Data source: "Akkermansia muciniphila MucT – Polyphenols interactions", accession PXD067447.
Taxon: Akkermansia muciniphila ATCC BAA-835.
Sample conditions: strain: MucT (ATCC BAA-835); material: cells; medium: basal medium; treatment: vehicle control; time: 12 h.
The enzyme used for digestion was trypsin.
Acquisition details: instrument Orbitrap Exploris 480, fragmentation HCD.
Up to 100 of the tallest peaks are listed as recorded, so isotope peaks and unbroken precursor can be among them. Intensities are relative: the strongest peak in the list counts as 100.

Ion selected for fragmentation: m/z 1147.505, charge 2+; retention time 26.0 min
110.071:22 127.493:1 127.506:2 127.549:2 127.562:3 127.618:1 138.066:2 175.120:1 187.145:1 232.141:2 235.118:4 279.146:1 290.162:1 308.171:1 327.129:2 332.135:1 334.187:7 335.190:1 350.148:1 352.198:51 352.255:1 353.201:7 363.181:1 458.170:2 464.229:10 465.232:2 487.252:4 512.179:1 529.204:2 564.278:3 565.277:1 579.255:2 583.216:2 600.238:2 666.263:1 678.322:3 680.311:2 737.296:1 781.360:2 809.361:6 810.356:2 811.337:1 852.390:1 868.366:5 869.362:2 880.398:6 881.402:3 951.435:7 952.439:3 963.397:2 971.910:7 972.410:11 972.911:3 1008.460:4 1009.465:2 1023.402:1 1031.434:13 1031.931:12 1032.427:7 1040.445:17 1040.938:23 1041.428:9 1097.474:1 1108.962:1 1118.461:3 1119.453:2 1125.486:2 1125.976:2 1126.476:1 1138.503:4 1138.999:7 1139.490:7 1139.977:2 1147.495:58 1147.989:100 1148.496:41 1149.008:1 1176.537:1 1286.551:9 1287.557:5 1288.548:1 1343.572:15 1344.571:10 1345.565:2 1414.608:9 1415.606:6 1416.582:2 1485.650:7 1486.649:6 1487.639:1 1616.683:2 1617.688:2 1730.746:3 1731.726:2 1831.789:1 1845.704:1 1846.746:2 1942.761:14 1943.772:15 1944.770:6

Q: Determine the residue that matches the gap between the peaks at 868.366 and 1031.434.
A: Taking the difference yields 163.068, in agreement with tyrosine (Y), residue mass 163.063.

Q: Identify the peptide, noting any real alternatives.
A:
* TLHPDNMAAGPASYGMTDTMGR	0.99

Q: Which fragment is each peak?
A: 110.071 (H immonium), 175.120 (y1), 187.145 (a2), 232.141 (y2), 235.118 (int(HP)), 327.129 (int(PDN)), 334.187 (b3-H2O), 335.190 (b3-H2O 13C), 350.148 (int(HPD)), 352.198 (b3), 353.201 (b3 13C), 363.181 (y3), 458.170 (int(PDNM)), 464.229 (y4), 465.232 (y4 13C), 529.204 (int(PDNMA)), 564.278 (b5), 565.277 (b5 13C), 579.255 (y5), 678.322 (b6), 680.311 (y6), 809.361 (b7), 811.337 (y7), 868.366 (y8), 869.362 (y8 13C), 880.398 (b8), 881.402 (b8 13C), 951.435 (b9), 952.439 (b9 13C), 963.397 (y19-NH3²⁺), 971.910 (y19²⁺), 972.410 (y19²⁺ 13C), 972.911 (y19²⁺ 13C2), 1008.460 (b10), 1009.465 (b10 13C), 1031.434 (y9), 1040.445 (y20²⁺), 1040.938 (y20²⁺ 13C), 1118.461 (y10), 1138.503 (prec-H2O²⁺), 1138.999 (prec-NH3²⁺), 1176.537 (b12), 1286.551 (y12), 1287.557 (y12 13C), 1343.572 (y13), 1344.571 (y13 13C), 1345.565 (y13 13C2), 1414.608 (y14), 1415.606 (y14 13C), 1485.650 (y15), 1486.649 (y15 13C), 1616.683 (y16), 1617.688 (y16 13C), 1730.746 (y17)

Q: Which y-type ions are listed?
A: y1, y2, y3, y4, y5, y6, y7, y8, y9, y10, y12, y13, y14, y15, y16, y17, y19 and y20.

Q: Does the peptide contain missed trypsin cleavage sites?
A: No missed cleavages.

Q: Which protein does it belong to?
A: GGGtGRT protein (Amuc_1903, B2UNK1), residues 265 to 286.